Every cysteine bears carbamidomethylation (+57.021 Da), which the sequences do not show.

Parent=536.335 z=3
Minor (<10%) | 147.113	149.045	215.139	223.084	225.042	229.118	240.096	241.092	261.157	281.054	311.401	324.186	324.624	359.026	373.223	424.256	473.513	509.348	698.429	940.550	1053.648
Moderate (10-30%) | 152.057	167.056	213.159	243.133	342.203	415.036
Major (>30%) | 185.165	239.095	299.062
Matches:
  LVELVILDRPVVNK: high
Molecular formula: C74H131N19O20
Backbone bonds with an ion: 6 of 13
From protein: TOG domain-containing protein (gcn-1, B3CJ34)
Residues: 533-546
Taxon: Caenorhabditis elegans
Ion assignments: 147.113: y1, 185.165: a2, 213.159: b2, 261.157: y2, 324.186: b3-H2O, 342.203: b3, 940.550: y8, 1053.648: y9

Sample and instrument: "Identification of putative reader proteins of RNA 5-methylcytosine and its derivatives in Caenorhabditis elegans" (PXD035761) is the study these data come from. The biological material was derived from Caenorhabditis elegans. Sample details: material: whole worm lysate, RNA bait pulldown; time: gravid adult; medium: NGM plates with E. coli HB101. Proteolytic enzyme: trypsin. Acquired on Q Exactive. The peak lists were processed by MaxQuant, which moves fragments of known charge to their 1+ m/z.